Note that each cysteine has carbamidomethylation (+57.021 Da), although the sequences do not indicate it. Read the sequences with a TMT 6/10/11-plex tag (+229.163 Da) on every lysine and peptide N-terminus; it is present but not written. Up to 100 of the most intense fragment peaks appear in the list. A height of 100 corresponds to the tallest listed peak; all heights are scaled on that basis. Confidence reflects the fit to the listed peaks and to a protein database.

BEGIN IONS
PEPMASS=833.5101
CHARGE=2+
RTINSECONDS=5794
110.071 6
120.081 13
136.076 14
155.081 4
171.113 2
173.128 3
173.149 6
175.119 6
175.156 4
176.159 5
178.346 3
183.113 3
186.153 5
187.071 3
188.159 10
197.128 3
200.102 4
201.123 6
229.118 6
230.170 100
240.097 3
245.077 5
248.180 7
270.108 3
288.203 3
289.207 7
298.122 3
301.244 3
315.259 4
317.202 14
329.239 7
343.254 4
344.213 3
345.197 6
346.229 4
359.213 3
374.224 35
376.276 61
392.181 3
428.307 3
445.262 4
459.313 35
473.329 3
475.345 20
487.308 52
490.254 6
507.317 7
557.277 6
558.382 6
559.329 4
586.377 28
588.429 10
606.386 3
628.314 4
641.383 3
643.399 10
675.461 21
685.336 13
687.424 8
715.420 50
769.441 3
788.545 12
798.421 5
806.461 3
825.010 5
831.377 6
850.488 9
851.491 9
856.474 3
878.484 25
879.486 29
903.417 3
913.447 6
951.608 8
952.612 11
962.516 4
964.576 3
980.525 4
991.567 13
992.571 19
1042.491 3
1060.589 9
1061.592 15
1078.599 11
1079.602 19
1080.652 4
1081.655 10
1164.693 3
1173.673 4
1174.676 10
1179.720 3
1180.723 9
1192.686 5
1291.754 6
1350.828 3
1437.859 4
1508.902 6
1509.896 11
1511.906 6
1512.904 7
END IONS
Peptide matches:
1. SGIVEYLSLVK	firm
Chemical formula: C72[13C]8H134N14[15N]2O21 | Monoisotopic mass: 1665.0119 Da | Precursor error: -3.7 ppm | Bond coverage: 10 of 10 | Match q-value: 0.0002 | Observed mass: 1665.006 Da | Order not shown by the fragments: none
Assigned peaks:
mz,ion
136.076,immonium Y
171.113,int GI
173.128,int LS-28
183.113,int LS-18
201.123,int LS
229.118,int VE
230.170,cleaved tag
289.207,a1
317.202,b1
346.229,a2
374.224,b2
376.276,y1
392.181,int VEY
459.313,a3
475.345,y2
487.308,b3
558.382,a4
586.377,b4
588.429,y3
675.461,y4
687.424,a5
715.420,b5
788.545,y5
850.488,a6
851.491,a6 M+1
878.484,b6
951.608,y6
991.567,b7
1060.589,b8-18
1078.599,b8
1080.652,y7
1173.673,b9-18
1179.720,y8

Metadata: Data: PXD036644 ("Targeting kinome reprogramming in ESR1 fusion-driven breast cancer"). The study covers Homo sapiens and Mus musculus. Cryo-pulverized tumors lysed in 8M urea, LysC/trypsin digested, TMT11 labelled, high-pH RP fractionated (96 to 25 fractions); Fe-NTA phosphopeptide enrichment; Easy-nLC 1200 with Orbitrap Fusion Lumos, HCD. Sample details: material: patient-derived xenograft tumor; clinical group: ER-positive breast cancer; fraction: 05. Proteins were subjected to digestion with trypsin. The data were collected using HCD fragmentation.